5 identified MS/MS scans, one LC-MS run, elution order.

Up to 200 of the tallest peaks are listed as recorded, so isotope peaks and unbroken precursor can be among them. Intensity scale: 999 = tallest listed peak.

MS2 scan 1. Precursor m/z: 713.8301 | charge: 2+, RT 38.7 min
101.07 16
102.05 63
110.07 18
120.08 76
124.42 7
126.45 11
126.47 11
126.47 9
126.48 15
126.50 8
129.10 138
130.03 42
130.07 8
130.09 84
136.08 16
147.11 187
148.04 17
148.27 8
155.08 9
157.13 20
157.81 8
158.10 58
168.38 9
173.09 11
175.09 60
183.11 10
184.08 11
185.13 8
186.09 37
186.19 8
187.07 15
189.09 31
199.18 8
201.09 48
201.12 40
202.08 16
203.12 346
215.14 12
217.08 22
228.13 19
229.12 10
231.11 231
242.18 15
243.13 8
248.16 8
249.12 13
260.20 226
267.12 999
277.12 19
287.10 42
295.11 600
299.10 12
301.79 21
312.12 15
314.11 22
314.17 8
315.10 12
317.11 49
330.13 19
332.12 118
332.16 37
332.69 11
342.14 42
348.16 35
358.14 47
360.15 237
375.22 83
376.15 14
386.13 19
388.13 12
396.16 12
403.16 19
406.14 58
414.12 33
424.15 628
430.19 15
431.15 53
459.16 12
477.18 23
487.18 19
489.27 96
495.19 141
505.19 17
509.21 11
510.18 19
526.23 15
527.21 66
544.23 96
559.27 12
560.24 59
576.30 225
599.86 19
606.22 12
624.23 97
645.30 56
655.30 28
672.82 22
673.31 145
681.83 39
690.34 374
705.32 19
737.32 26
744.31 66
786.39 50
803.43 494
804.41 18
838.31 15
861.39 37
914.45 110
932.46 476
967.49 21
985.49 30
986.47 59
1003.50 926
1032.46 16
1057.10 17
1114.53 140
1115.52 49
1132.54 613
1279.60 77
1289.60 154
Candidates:
  M(ox)FEAELNSNDIK [99%]
Explained intensity: 78%
Protein: Histidine kinase group protein (SMACR_00215, A0A8S9A4P1)
Measured neutral mass: 1425.646 Da
Interpreted peaks: 102.05 is immonium E, 120.08 is immonium F, 129.10 is y1-H2O, 130.09 is y1-NH3, 147.11 is y1, 173.09 is internal EA-CO, 201.09 is internal EA, 201.12 is internal DI-CO, 202.08 is internal NS, 215.14 is internal EL-CO, 228.13 is internal LN, 229.12 is internal DI, 231.11 is b2-CH4SO, 242.18 is y2-H2O, 243.13 is internal EL, 249.12 is internal FE-CO, 260.20 is y2, 267.12 is a2, 277.12 is internal FE, 295.11 is b2, 299.10 is internal SND-H2O, 312.12 is internal EAE-H2O, 314.17 is internal AEL, 317.11 is internal SND, 330.13 is internal EAE, 360.15 is b3-CH4SO, 375.22 is y3, 396.16 is a3, 406.14 is b3-H2O, 424.15 is b3, 430.19 is internal SNDI, 477.18 is b4-H2O, 489.27 is y4, 495.19 is b4, 559.27 is y5-NH3, 560.24 is b5-CH4SO, 576.30 is y5, 606.22 is b5-H2O, 624.23 is b5, 673.31 is y6-NH3, 681.83 is parent-CH4SO²⁺, 690.34 is y6, 705.32 is parent-NH3²⁺, 737.32 is b6, 803.43 is y7, 914.45 is y8-H2O, 932.46 is y8, 985.49 is y9-H2O, 986.47 is y9-NH3, 1003.50 is y9, 1114.53 is y10-H2O, 1115.52 is y10-NH3, 1132.54 is y10

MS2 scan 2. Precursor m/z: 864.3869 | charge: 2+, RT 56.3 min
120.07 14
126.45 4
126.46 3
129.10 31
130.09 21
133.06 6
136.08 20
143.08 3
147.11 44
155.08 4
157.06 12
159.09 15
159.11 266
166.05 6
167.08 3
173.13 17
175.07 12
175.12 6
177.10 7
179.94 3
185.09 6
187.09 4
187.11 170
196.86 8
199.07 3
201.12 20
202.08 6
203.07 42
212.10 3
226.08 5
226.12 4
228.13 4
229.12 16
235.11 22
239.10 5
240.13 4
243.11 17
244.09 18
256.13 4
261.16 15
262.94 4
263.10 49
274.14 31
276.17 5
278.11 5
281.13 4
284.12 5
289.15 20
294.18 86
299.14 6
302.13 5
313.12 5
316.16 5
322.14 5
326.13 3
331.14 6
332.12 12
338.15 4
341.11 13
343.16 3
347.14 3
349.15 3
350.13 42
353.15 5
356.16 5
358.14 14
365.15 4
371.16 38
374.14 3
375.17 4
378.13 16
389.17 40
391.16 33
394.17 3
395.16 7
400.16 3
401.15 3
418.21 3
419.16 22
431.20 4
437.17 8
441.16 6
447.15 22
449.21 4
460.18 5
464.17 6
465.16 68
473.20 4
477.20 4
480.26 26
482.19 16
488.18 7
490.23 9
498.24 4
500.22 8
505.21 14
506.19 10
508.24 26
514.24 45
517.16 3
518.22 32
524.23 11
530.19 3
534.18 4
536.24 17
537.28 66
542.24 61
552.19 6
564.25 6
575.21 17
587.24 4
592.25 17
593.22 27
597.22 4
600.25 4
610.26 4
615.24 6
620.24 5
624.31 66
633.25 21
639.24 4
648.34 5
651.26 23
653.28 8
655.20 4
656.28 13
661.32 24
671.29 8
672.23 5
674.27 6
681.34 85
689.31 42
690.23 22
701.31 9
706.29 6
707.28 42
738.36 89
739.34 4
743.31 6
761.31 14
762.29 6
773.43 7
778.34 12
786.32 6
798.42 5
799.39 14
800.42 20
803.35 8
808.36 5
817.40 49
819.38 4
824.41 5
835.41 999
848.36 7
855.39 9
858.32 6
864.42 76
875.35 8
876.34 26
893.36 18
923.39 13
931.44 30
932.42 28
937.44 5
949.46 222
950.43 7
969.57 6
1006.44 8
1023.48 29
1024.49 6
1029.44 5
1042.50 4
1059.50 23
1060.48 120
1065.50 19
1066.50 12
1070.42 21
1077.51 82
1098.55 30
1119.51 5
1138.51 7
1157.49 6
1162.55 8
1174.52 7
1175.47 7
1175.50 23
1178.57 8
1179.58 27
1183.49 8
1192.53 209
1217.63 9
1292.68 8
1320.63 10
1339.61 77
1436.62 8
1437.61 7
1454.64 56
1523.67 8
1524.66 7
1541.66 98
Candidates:
  SVSDFDQNPGGSGWFK [99%]
Explained intensity: 74%
Protein: lytic cellulose monooxygenase (C4-dehydrogenating) (SMACR_01808, A0A8S9A2X0)
Measured neutral mass: 1726.759 Da
Interpreted peaks: 129.10 is y1-H2O, 130.09 is y1-NH3, 147.11 is y1, 155.08 is internal PG, 159.09 is immonium W, 159.11 is a2, 175.07 is internal SD-CO, 187.11 is b2, 202.08 is internal GGS, 203.07 is internal SD, 212.10 is internal NP, 235.11 is internal DF-CO, 243.11 is internal QN, 244.09 is internal DQ, 256.13 is b3-H2O, 263.10 is internal DF, 274.14 is b3, 276.17 is y2-H2O, 284.12 is internal VSD-H2O, 294.18 is y2, 299.14 is internal PGGS, 302.13 is internal VSD, 331.14 is internal SGW, 332.12 is internal SDF-H2O, 350.13 is internal SDF, 356.16 is internal PGGSG, 358.14 is internal DQN, 371.16 is b4-H2O, 378.13 is internal DFD, 389.17 is b4, 391.16 is internal FDQ, 418.21 is y8²⁺, 449.21 is internal VSDF, 465.16 is internal SDFD, 480.26 is y3, 505.21 is internal FDQN, 506.19 is internal DFDQ, 508.24 is a5, 518.22 is b5-H2O, 536.24 is b5, 537.28 is y4, 542.24 is internal PGGSGW, 624.31 is y5, 633.25 is b6-H2O, 651.26 is b6, 681.34 is y6, 738.36 is y7, 761.31 is b7-H2O, 762.29 is b7-NH3, 817.40 is y8-H2O, 835.41 is y8, 875.35 is b8-H2O, 876.34 is b8-NH3, 893.36 is b8, 931.44 is y9-H2O, 949.46 is y9, 1029.44 is b10-H2O, 1059.50 is y10-H2O, 1060.48 is y10-NH3, 1077.51 is y10, 1174.52 is y11-H2O, 1192.53 is y11, 1339.61 is y12, 1436.62 is y13-H2O, 1437.61 is y13-H2O iso1, 1454.64 is y13, 1523.67 is y14-H2O, 1541.66 is y14

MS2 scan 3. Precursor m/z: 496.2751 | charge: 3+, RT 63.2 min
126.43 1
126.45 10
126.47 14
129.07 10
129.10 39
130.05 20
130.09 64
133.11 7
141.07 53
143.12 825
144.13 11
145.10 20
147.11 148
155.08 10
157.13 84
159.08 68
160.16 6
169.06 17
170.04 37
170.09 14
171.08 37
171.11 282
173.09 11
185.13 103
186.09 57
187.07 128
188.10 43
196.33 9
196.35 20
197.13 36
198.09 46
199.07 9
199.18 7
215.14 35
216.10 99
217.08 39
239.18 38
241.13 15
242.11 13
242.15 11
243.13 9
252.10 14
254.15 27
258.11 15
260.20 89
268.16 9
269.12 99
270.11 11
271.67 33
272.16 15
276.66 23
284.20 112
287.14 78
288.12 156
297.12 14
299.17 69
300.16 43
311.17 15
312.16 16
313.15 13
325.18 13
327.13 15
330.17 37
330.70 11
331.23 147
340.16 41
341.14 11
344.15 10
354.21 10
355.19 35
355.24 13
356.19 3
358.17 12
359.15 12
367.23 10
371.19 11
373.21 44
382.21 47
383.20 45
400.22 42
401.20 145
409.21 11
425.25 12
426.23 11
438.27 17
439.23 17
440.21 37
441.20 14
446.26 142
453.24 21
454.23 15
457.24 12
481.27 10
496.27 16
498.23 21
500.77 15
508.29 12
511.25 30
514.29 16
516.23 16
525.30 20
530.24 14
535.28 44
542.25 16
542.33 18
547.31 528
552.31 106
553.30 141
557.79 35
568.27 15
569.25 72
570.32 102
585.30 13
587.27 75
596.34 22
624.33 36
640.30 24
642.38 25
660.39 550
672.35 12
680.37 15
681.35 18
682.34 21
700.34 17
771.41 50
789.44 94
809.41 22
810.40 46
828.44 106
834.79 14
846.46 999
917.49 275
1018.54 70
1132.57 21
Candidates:
  GLLANTAGELTDAIK [99%]
Explained intensity: 82%
Protein: Pyruvate decarboxylase (SMACR_03633, A0A8S9A2M8)
Measured neutral mass: 1485.803 Da
Interpreted peaks: 129.07 is internal AG, 129.10 is y1-H2O, 130.09 is y1-NH3, 143.12 is a2, 145.10 is internal TA-CO, 147.11 is y1, 155.08 is internal TA-H2O, 157.13 is internal LA-CO, 159.08 is internal GE-CO, 169.06 is internal GE-H2O, 171.11 is b2, 173.09 is internal TA, 185.13 is internal LA, 186.09 is internal AN, 187.07 is internal GE, 188.10 is internal NT-CO, 197.13 is internal LT-H2O, 198.09 is internal NT-H2O, 199.07 is internal TD-H2O, 215.14 is internal LT, 216.10 is internal NT, 217.08 is internal TD, 243.13 is internal EL, 258.11 is internal AGE, 260.20 is y2, 269.12 is internal ANT-H2O, 270.11 is internal TDA-H2O, 284.20 is b3, 287.14 is internal ANT, 288.12 is internal TDA, 299.17 is internal LAN, 300.16 is internal GEL, 312.16 is internal LTD-H2O, 330.17 is internal LTD, 330.70 is y6²⁺, 331.23 is y3, 344.15 is internal NTAG, 358.17 is internal ANTA, 359.15 is internal TAGE, 371.19 is internal AGEL, 400.22 is internal LANT, 401.20 is internal GELT, 446.26 is y4, 496.27 is parent³⁺, 500.77 is y10-H2O²⁺, 542.33 is a6, 547.31 is y5, 552.31 is b6-H2O, 553.30 is b6-NH3, 557.79 is y11-H2O²⁺, 570.32 is b6, 624.33 is b7-NH3, 642.38 is y6-H2O, 660.39 is y6, 680.37 is b8-H2O, 681.35 is b8-NH3, 789.44 is y7, 809.41 is b9-H2O, 810.40 is b9-NH3, 828.44 is y8-H2O, 846.46 is y8, 917.49 is y9, 1018.54 is y10

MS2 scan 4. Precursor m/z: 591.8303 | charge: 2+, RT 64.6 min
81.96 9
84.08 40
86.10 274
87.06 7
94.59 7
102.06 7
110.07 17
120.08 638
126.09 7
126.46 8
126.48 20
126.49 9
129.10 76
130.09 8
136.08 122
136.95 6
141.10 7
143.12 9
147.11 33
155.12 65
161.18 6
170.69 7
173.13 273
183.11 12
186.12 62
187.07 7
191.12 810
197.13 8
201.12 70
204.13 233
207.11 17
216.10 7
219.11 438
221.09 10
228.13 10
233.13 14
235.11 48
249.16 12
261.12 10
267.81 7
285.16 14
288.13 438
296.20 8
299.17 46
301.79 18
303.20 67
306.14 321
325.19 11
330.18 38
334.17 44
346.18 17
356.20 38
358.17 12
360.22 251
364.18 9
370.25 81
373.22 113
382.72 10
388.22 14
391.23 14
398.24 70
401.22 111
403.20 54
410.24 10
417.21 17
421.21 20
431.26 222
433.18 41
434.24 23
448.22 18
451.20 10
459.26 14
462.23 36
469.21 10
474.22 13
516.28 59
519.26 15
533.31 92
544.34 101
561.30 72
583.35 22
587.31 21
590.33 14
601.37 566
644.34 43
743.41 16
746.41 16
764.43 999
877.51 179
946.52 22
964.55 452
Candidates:
  AFSIYGLAGVGK [99%]
Explained intensity: 84%
Protein: NB-ARC domain-containing protein (SMACR_07009, A0A8S8ZT24)
Measured neutral mass: 1181.646 Da
Interpreted peaks: 84.08 is immonium K-NH3, 86.10 is immonium L/I, 120.08 is immonium F, 129.10 is y1-H2O, 130.09 is y1-NH3, 136.08 is immonium Y, 147.11 is y1, 173.13 is internal SI-CO, 183.11 is internal SI-H2O, 186.12 is y2-H2O, 191.12 is a2, 201.12 is internal SI, 204.13 is y2, 207.11 is internal FS-CO, 219.11 is b2, 221.09 is internal YG, 228.13 is internal AGV, 235.11 is internal FS, 285.16 is internal AGVG, 288.13 is b3-H2O, 299.17 is internal GLAG, 303.20 is y3, 306.14 is b3, 334.17 is internal IYG, 346.18 is internal SIY-H2O, 360.22 is y4, 364.18 is internal SIY, 382.72 is y8²⁺, 401.22 is b4-H2O, 431.26 is y5, 544.34 is y6, 601.37 is y7, 764.43 is y8, 877.51 is y9, 964.55 is y10

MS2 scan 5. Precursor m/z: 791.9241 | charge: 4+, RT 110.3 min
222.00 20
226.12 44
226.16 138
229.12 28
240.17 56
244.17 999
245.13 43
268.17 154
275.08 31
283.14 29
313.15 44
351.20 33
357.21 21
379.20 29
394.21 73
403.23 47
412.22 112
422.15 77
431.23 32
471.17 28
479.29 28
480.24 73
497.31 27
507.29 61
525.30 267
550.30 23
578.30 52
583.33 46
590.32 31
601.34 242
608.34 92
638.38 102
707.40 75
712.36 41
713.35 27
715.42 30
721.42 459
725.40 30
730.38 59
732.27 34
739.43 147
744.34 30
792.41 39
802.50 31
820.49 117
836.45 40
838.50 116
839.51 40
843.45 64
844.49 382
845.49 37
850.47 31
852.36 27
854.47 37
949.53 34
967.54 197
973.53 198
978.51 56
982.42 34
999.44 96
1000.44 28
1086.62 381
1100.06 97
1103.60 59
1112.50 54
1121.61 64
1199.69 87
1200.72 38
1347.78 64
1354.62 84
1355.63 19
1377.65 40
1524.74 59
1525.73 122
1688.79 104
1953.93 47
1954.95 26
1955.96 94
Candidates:
  LPAGSVITVEPGIYFC(cam)NFIIEPFLKDPK [90%]
Explained intensity: 66%
Protein: Xaa-Pro aminopeptidase (SMACR_04549, A0A8S8ZHE1)
Measured neutral mass: 3163.667 Da
Interpreted peaks: 226.16 is y2-H2O, 229.12 is internal VE, 244.17 is y2, 268.17 is internal PGI, 275.08 is internal C(cam)N, 313.15 is internal PAGS, 357.21 is internal LKD, 412.22 is internal PAGSV, 422.15 is internal FC(cam)N, 471.17 is internal YFC(cam), 497.31 is a6, 507.29 is b6-H2O, 525.30 is b6, 578.30 is internal PGIYF, 601.34 is internal PFLKD, 638.38 is b7, 721.42 is b8-H2O, 739.43 is b8, 820.49 is b9-H2O, 838.50 is b9, 844.49 is y7, 845.49 is y7 iso1, 949.53 is b10-H2O, 967.54 is b10, 973.53 is y8, 1086.62 is y9, 1103.60 is b12-H2O, 1121.61 is b12, 1199.69 is y10

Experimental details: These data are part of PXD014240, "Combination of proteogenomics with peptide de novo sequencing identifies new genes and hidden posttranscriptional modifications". Organism: Sordaria macrospora. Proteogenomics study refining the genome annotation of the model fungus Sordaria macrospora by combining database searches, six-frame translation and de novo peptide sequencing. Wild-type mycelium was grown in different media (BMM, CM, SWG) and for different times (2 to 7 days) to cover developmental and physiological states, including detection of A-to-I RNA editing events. Recorded for this sample: strain: R19027 (wild type); genotype: wild type; genome: PRJNA391581; material: mycelium; time: 7 days; medium: BMM liquid medium; method: trypsin digestion, pH 8. The protease here was trypsin.